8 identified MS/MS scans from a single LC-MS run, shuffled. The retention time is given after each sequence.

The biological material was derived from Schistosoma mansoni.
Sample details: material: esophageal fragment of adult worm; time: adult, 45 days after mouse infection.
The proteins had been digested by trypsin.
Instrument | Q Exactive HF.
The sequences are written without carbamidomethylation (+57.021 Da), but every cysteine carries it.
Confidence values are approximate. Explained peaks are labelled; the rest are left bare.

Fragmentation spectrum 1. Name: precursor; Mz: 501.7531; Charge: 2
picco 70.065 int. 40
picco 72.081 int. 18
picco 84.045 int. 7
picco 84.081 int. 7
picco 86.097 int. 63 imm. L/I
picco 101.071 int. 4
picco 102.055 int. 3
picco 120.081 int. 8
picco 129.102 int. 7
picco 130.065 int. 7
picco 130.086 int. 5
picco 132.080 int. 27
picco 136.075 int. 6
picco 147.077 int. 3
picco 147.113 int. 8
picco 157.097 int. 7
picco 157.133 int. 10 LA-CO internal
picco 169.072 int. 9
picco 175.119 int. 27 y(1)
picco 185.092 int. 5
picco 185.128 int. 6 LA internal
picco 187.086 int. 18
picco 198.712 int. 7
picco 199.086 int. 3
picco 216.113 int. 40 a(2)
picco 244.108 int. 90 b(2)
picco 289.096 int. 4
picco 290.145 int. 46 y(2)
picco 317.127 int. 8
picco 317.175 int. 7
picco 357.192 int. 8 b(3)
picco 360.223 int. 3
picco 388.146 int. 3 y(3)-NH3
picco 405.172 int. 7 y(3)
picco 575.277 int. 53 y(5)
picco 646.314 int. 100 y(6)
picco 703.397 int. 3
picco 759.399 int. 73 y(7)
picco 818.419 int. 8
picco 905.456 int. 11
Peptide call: GWLAGLDDR
Confidence: 99%
tR = 56.0 min

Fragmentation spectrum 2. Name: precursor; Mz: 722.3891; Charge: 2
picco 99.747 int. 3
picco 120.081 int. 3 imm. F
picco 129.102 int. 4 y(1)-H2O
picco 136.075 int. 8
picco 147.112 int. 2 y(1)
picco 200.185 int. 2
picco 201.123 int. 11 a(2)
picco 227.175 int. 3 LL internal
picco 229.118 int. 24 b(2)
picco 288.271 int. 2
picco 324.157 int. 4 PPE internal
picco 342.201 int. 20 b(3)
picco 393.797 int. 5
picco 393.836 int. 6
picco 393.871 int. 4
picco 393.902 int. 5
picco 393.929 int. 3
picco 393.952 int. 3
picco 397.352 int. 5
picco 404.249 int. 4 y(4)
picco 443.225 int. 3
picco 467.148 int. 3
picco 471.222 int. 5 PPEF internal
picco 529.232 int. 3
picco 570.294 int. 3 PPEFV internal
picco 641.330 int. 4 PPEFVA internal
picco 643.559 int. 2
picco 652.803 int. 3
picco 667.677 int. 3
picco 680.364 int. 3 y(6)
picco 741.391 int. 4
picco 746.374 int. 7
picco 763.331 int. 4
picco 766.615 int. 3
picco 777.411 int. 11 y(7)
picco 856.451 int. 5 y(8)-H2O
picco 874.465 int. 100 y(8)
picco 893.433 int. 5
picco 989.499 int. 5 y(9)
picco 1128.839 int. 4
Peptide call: IDLLDPPEFVASK
Confidence: 99%
tR = 69.4 min

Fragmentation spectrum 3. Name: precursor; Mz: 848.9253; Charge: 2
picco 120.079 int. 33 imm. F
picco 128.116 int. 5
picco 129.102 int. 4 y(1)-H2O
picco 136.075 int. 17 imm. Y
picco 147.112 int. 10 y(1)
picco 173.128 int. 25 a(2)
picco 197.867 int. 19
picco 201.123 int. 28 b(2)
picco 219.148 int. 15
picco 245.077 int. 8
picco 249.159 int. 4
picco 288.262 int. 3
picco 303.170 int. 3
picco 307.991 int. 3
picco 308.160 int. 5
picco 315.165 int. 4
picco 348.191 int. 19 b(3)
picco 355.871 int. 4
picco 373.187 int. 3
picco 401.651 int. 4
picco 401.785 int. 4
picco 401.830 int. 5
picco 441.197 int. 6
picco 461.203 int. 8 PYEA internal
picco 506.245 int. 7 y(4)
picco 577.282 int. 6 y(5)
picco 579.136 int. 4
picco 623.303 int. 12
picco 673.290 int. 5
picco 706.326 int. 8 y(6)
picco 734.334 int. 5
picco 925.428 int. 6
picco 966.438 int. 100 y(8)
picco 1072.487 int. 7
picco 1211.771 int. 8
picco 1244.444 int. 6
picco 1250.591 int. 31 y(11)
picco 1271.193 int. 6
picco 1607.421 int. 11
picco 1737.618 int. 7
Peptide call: SIFVGNIPYEATEEK
Confidence: 99%
tR = 57.9 min

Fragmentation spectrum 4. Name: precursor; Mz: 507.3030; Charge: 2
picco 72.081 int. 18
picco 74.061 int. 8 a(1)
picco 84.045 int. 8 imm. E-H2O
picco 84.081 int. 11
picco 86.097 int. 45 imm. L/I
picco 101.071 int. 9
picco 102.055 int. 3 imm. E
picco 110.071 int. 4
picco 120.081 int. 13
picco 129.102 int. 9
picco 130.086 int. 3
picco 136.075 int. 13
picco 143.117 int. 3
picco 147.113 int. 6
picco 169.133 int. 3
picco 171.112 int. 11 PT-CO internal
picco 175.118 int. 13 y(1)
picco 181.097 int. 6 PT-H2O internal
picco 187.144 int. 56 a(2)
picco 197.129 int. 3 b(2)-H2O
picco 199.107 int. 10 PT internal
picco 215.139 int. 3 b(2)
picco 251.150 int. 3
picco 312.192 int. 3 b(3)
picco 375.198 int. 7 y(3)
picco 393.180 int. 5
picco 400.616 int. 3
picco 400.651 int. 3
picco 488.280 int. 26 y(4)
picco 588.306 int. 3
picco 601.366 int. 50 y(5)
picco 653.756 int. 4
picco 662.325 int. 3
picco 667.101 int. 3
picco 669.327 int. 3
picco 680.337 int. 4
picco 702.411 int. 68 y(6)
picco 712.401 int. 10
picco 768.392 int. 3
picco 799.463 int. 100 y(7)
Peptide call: TLPTLLAER
Confidence: 99%
tR = 51.3 min

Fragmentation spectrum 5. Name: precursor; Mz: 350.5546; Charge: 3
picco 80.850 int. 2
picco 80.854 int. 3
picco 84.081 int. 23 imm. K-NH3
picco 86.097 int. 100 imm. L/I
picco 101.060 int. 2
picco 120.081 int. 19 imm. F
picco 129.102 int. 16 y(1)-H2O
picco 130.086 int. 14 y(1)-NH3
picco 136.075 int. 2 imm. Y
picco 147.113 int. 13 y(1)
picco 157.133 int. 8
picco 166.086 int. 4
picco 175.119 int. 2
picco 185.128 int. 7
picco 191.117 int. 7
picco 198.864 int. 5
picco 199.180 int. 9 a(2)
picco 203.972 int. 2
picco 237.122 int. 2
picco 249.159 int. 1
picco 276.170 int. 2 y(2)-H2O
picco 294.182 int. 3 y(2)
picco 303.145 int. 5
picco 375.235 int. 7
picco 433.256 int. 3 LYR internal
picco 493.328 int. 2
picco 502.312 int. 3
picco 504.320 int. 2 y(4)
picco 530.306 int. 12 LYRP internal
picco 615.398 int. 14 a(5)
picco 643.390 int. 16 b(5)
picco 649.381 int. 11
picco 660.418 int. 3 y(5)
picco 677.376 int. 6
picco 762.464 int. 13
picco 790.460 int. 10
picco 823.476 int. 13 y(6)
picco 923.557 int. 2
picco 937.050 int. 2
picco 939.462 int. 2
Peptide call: ILYRPLFK
Confidence: 99%
tR = 46.4 min

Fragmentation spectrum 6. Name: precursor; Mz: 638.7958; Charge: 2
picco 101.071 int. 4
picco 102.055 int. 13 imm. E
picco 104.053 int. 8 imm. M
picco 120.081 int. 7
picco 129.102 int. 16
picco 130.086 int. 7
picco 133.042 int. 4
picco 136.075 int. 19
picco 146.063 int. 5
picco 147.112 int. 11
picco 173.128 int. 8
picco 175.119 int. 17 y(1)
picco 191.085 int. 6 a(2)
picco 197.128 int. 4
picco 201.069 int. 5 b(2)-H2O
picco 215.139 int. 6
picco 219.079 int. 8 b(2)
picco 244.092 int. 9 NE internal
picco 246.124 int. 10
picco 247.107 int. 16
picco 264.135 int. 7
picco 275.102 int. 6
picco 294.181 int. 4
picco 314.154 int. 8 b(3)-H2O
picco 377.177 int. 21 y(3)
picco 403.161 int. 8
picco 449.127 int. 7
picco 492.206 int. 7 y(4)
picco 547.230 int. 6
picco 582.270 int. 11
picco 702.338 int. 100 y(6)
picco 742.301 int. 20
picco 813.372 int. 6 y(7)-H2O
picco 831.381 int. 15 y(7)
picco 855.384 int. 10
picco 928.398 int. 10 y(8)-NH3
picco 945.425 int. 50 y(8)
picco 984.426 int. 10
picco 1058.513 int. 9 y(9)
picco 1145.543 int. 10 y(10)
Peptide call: MSINEPLDSDR
Confidence: 99%
Probable second peptide in the scan: QYEICCQFK, charge 2, m/z 638.28; its peaks: 147.112 = y(1), 294.181 = y(2), 582.270 = y(4), 742.301 = y(5), 855.384 = y(6), 984.426 = y(7)
tR = 42.3 min

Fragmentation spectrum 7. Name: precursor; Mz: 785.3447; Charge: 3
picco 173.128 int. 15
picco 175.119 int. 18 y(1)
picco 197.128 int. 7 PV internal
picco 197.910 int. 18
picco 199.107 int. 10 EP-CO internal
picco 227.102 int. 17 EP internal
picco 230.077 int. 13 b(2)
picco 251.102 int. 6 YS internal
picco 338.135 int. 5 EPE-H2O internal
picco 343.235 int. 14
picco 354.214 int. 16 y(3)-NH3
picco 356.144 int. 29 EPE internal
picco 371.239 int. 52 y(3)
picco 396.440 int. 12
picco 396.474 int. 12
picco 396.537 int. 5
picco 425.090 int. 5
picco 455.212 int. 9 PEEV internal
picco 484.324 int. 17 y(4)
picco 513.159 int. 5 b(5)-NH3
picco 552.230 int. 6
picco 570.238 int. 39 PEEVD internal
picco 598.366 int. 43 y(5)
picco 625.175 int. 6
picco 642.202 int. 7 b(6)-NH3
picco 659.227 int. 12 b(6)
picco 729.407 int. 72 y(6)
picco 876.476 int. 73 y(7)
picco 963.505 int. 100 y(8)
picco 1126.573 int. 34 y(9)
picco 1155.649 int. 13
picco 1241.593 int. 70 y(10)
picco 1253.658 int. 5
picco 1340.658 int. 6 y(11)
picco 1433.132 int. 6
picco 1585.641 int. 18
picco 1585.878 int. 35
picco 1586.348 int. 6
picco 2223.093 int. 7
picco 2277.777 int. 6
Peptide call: DNNDAEPEEVDYSFMNLPVR
Confidence: 99%
tR = 74.3 min

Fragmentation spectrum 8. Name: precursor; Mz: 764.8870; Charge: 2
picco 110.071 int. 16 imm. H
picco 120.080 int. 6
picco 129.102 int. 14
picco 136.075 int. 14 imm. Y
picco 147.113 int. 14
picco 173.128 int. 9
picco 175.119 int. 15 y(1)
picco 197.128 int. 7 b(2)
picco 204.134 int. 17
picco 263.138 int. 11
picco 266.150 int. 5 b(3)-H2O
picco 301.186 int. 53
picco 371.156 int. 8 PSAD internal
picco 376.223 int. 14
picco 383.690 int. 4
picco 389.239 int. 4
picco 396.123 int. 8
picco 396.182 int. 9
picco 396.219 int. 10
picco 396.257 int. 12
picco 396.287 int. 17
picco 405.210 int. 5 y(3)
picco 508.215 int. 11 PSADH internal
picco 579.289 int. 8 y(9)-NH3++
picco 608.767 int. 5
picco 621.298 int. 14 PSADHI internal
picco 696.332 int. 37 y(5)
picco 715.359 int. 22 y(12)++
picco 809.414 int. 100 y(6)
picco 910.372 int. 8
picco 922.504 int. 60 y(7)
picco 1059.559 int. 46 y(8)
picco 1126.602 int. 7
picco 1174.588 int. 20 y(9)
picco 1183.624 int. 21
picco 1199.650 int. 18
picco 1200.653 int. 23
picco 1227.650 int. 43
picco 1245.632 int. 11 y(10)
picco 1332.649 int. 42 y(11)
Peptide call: VPSADHIIYQTER
Confidence: 99%
tR = 38.3 min